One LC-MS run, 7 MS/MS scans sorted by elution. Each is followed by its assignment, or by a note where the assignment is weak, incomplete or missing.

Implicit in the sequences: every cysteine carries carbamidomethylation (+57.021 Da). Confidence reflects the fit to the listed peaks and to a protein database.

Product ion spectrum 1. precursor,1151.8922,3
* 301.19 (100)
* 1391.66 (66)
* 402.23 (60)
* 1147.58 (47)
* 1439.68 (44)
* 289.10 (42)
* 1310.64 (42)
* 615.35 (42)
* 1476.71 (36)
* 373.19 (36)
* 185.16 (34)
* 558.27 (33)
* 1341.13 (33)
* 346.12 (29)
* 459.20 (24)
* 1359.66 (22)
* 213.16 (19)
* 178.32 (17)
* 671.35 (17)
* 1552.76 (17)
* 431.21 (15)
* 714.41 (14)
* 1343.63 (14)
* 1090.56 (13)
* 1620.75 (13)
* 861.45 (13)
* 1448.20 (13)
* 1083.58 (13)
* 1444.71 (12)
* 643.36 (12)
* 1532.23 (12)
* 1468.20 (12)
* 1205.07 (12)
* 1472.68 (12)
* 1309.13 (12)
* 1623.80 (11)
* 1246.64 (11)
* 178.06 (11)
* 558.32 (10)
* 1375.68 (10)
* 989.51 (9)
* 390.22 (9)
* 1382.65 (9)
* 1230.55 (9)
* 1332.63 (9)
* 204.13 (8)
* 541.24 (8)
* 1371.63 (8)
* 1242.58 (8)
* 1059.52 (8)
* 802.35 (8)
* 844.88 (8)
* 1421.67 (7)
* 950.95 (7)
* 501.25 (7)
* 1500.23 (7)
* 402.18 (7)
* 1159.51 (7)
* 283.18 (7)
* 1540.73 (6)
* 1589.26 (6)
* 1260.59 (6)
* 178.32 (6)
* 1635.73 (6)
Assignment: VICQGITGSQGSFHTQQAIEYGTQM[+15.9949]VGGVTPGK as its M+1 isotope
P(correct): 50%
Not ruled out: VICQGITGSQGSFHTQQALEYGTQM[+15.9949]VGGVTPGK as its M+1 isotope, probability 50%
These differ only by I and L, which have the same mass.
Measured neutral mass: 3452.655 Da (M+1 peak)
Interpreted peaks (first sequence):
mz,ion
185.16,a2
204.13,y2
213.16,b2
283.18,y3-H2O
289.10,int. CQ
301.19,y3
346.12,int. CQG
373.19,b3
402.18,int. ICQ
402.23,y4
459.20,int. ICQG
501.25,b4
541.24,b5-NH3
558.27,b5
558.32,y6
615.35,y7
643.36,a6
671.35,b6
714.41,y8
861.45,y9
950.95,b18 2+
989.51,y10
1059.52,y20 2+
1083.58,y12-CH4SO
1090.56,y11
1147.58,y12
1205.07,y23 2+
1246.64,y13-CH4SO
1260.59,y24-NH3 2+
1309.13,y26-CH4SO 2+
1310.64,y13
1332.63,y26-NH3 2+
1341.13,y26 2+
1359.66,y27-CH4SO 2+
1375.68,y14-CH4SO
1382.65,y27-H2O 2+
1391.66,y27 2+
1421.67,y14-H2O
1439.68,y14
1468.20,y29-NH3 2+
1532.23,y30-NH3 2+
1540.73,y30 2+
1552.76,y15
1620.75,y31 2+
1623.80,y16

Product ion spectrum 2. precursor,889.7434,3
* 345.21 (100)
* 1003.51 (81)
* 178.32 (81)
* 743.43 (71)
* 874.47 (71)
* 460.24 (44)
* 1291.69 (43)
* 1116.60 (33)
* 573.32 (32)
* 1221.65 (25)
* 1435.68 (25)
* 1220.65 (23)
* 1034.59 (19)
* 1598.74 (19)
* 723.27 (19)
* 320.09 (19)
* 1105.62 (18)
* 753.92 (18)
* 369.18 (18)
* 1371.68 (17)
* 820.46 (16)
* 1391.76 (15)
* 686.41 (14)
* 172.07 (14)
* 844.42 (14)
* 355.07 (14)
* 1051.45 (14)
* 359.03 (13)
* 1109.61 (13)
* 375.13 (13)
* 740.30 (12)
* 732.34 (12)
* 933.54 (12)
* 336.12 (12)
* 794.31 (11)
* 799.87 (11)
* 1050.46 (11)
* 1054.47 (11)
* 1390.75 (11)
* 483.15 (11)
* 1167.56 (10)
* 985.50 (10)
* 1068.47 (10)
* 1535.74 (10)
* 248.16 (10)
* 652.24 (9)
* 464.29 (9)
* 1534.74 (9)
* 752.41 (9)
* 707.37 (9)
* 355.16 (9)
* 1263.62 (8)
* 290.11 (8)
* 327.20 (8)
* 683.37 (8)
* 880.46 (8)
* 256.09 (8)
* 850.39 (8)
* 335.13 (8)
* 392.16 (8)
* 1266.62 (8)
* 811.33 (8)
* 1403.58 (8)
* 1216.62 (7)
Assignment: GNYGYNAATGVYGDM[+15.9949]IEMGILDPTK as its M+1 isotope
P(correct): 99%
Calculated mass: 2665.2040 Da
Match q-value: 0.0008
Measured neutral mass: 2666.208 Da (M+1 peak)
Interpreted peaks:
mz,ion
172.07,b2
248.16,y2
320.09,int. GDM[+15.9949]
327.20,y3-H2O
335.13,b3
336.12,int. YGD
345.21,y3
375.13,b4-NH3
392.16,b4
460.24,y4
483.15,int. YGDM[+15.9949]
573.32,y5
652.24,b6-NH3
686.41,y6
723.27,b7-NH3
740.30,b7
743.43,y7
794.31,b8-NH3
799.87,y14 2+
811.33,b8
874.47,y8
985.50,y9-H2O
1003.51,y9
1050.46,b11-H2O
1051.45,b11-NH3
1068.47,b11
1116.60,y10
1263.62,y11
1371.68,y13-CH4SO
1403.58,b14
1435.68,y13
1534.74,y14-CH4SO
1535.74,y14-CH4SO isotope
1598.74,y14

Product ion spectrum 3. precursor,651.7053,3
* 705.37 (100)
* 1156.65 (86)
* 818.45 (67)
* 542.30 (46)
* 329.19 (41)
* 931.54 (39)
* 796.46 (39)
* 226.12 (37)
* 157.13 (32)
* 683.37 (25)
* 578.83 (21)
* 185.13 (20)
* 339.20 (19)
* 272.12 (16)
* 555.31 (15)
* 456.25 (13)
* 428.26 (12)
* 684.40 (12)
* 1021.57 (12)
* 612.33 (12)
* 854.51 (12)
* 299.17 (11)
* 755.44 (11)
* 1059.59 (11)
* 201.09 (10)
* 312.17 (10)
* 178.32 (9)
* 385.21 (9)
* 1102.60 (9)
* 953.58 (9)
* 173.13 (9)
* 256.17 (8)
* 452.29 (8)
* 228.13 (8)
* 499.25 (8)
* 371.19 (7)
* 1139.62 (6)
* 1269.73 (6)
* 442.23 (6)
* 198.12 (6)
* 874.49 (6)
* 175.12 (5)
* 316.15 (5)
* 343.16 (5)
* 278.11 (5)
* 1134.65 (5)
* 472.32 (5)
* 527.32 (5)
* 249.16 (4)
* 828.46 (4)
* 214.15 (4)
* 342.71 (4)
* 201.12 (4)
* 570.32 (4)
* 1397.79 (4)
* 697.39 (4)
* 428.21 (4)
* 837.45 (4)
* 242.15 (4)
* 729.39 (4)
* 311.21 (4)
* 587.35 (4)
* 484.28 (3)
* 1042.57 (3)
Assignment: AIAEAVQIPQILYNVPGR as its M+1 isotope
P(correct): 99%
Calculated mass: 1951.0891 Da
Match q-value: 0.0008
Measured neutral mass: 1952.094 Da (M+1 peak)
Interpreted peaks:
mz,ion
157.13,a2
175.12,y1
185.13,b2
198.12,int. PQ-CO
201.09,int. AE
214.15,int. QI-CO
226.12,int. PQ
228.13,int. VQ
242.15,int. QI
256.17,b3
272.12,int. AEA
278.11,int. YN
299.17,int. AVQ
312.17,y3-NH3
329.19,y3
339.20,int. QIP
371.19,int. AEAV
385.21,b4
428.21,int. EAVQ
428.26,y4
452.29,int. IPQI
456.25,b5
527.32,a6
542.30,y5
555.31,b6
570.32,y10-NH3 2+
578.83,y10 2+
683.37,b7
705.37,y6
729.39,int. PQILYN
796.46,b8
818.45,y7
931.54,y8
1021.57,b10
1042.57,y9-NH3
1059.59,y9
1134.65,b11
1139.62,y10-NH3
1156.65,y10
1269.73,y11
1397.79,y12

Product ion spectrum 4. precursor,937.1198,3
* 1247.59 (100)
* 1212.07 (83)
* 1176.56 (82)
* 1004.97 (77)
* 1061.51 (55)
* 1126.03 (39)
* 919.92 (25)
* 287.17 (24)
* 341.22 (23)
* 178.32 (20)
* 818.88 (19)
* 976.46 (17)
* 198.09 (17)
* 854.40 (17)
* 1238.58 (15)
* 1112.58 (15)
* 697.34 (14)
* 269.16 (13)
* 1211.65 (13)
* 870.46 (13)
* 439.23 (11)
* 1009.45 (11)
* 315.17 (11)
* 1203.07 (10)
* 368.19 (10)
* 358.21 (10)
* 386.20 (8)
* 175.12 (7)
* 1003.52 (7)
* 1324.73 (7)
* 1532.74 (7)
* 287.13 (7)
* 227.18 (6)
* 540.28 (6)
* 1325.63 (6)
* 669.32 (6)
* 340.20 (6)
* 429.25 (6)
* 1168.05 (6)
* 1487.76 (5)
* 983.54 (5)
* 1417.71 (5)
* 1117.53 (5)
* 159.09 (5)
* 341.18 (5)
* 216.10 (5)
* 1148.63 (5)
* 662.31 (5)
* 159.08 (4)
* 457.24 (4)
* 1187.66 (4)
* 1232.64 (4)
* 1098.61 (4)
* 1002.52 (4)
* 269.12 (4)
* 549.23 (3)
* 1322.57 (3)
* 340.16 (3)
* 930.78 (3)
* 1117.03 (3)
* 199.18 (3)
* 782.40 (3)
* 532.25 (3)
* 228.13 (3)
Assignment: GTGVAATELGLMAGADRVEGCLFGNGER as its M+1 isotope
P(correct): 99%
Calculated mass: 2807.3331 Da
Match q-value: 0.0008
Measured neutral mass: 2808.338 Da (M+1 peak)
Interpreted peaks:
mz,ion
159.08,b2
175.12,y1
198.09,b3-H2O
216.10,b3
228.13,int. GVA
287.13,y2-NH3
287.17,a4
315.17,b4
340.16,y6 2+
358.21,a5
368.19,b5-H2O
386.20,b5
429.25,a6
439.23,b6-H2O
457.24,b6
532.25,y5
540.28,b7-H2O
669.32,b8-H2O
697.34,y12 2+
782.40,b9-H2O
818.88,y15 2+
854.40,y16 2+
919.92,y17 2+
930.78,parent-H2O 3+
976.46,y18 2+
1004.97,y19 2+
1009.45,y9
1061.51,y20 2+
1117.03,y21-H2O 2+
1117.53,y21-NH3 2+
1126.03,y21 2+
1168.05,y22-NH3 2+
1176.56,y22 2+
1203.07,y23-H2O 2+
1212.07,y23 2+
1238.58,y24-H2O 2+
1247.59,y24 2+
1325.63,y26 2+

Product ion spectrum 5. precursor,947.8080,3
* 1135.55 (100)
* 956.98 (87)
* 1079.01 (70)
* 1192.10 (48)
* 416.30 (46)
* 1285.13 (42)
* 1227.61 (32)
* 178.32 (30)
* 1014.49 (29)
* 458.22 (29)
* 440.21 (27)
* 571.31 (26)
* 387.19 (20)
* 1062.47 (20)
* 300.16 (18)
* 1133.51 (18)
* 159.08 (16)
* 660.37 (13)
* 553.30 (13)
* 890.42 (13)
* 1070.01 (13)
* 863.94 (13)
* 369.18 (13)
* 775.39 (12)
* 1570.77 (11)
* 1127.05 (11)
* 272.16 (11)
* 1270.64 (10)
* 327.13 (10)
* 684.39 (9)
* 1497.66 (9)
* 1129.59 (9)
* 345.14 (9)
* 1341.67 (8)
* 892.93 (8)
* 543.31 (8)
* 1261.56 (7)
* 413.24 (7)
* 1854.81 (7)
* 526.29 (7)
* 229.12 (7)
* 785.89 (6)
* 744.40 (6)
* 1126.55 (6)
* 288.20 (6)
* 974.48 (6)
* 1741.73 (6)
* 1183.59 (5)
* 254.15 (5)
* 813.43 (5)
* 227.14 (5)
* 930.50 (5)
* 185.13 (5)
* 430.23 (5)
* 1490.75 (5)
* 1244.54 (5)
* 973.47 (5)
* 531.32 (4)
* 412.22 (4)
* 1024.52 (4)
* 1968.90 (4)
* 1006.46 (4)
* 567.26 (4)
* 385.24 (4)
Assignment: SALDALLEDWRPLVQAGDDDEDIRK as its M+1 isotope
P(correct): 99%
Calculated mass: 2839.3988 Da
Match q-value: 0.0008
Measured neutral mass: 2840.402 Da (M+1 peak)
Interpreted peaks:
mz,ion
159.08,b2
185.13,int. AL
229.12,int. LD
254.15,b3-H2O
272.16,b3
300.16,int. ALD
369.18,b4-H2O
387.19,b4
413.24,int. LDAL
416.30,y3
430.23,a5
440.21,b5-H2O
458.22,b5
531.32,y4
543.31,a6
553.30,b6-H2O
567.26,y10 2+
571.31,b6
660.37,y5
684.39,b7
775.39,y6
785.89,y14 2+
813.43,b8
863.94,y15 2+
890.42,y7
956.98,y16 2+
1014.49,y17 2+
1062.47,y9
1070.01,y18-H2O 2+
1079.01,y18 2+
1126.55,y19-H2O 2+
1127.05,y19-NH3 2+
1133.51,y10
1135.55,y19 2+
1183.59,y20-NH3 2+
1192.10,y20 2+
1227.61,y21 2+
1244.54,y11-NH3
1261.56,y11
1270.64,b11
1285.13,y22 2+
1341.67,y23 2+
1570.77,y14

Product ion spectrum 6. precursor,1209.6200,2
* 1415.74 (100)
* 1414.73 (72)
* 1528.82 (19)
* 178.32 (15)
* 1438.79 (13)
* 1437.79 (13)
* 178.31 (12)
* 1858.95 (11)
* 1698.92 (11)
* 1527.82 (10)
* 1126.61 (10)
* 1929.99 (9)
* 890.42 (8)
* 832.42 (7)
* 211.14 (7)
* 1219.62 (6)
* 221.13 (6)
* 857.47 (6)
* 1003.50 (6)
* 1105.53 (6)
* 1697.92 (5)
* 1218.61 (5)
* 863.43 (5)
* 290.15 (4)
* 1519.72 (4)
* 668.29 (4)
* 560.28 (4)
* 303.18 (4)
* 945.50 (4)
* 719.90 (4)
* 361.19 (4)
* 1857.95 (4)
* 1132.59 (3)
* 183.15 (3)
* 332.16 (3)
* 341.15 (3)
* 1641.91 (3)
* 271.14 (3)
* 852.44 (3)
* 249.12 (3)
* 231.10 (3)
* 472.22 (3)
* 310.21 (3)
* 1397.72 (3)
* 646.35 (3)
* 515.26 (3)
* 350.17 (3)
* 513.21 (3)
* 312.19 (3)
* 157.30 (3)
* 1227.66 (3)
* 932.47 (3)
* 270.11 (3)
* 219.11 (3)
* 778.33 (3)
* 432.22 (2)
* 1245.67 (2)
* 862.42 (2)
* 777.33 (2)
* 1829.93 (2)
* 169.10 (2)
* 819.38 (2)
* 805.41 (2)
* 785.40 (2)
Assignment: FAAAQACGLIPVLCIGETLEQR as its M+1 isotope
P(correct): 99%
Calculated mass: 2416.2243 Da
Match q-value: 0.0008
Measured neutral mass: 2417.225 Da (M+1 peak)
Interpreted peaks:
mz,ion
219.11,b2
271.14,int. AAQ
290.15,b3
303.18,y2
310.21,int. IPV
361.19,b4
432.22,y3
472.22,b5-NH3
560.28,b6
646.35,y5
777.33,b8
778.33,b8 isotope
832.42,y7
862.42,a9
863.43,a9 isotope
890.42,b9
945.50,y8
1003.50,b10
1105.53,y9
1218.61,y10
1219.62,y10 isotope
1397.72,y12-NH3
1414.73,y12
1415.74,y12 isotope
1527.82,y13
1528.82,y13 isotope
1697.92,y15
1698.92,y15 isotope
1857.95,y16
1858.95,y16 isotope

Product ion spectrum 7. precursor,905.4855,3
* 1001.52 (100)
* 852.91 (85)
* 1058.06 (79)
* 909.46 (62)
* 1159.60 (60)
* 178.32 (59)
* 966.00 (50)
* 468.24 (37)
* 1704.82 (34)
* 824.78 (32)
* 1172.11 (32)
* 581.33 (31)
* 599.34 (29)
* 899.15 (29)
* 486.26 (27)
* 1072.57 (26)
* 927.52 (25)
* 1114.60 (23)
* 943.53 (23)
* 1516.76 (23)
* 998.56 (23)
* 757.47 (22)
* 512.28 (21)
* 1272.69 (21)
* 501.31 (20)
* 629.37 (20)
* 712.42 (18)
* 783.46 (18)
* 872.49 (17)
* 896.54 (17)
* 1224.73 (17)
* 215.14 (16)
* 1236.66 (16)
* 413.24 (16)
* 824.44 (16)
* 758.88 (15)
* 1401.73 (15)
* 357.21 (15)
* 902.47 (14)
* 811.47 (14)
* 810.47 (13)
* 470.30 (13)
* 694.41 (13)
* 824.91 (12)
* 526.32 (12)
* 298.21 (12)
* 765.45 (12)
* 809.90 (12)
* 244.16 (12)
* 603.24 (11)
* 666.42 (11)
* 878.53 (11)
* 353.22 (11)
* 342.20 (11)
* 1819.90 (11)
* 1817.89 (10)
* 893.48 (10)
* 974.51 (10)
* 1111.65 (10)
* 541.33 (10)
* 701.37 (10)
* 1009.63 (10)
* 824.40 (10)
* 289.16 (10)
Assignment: ELKDIIAILGMDELSEADKQLVNR as its M+1 isotope
P(correct): 99%
Calculated mass: 2712.4368 Da
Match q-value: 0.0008
Measured neutral mass: 2713.435 Da (M+1 peak)
Interpreted peaks:
mz,ion
215.14,a2
289.16,y2
298.21,int. IIA
342.20,int. DII
353.22,b3-H2O
357.21,int. LKD
413.24,int. DIIA
468.24,b4-H2O
470.30,int. LKDI
486.26,b4
501.31,y4
581.33,b5-H2O
599.34,b5
629.37,y5
694.41,b6-H2O
701.37,y12 2+
712.42,b6
757.47,y6
758.88,y13 2+
765.45,b7-H2O
783.46,b7
824.40,y14 2+
824.44,y22 3+
824.78,y22 3+ isotope
852.91,y15 2+
872.49,y7
878.53,b8-H2O
896.54,b8
899.15,parent-H2O 3+
909.46,y16 2+
943.53,y8
966.00,y17 2+
1001.52,y18 2+
1009.63,b9
1058.06,y19 2+
1072.57,y9
1114.60,y20 2+
1159.60,y10
1172.11,y21 2+
1272.69,y11
1401.73,y12
1516.76,y13
1704.82,y15
1817.89,y16

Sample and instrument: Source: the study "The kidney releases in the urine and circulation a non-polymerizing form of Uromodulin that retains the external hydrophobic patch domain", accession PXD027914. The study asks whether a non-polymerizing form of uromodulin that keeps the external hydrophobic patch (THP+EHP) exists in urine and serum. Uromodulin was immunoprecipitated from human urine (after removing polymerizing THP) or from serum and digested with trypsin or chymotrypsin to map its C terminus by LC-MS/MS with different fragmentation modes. Recorded for this sample: organism: Homo sapiens; method: Orbitrap Fusion Lumos, trypsin digest, EThcD. Proteins were digested with trypsin. The method of fragmentation was HCD.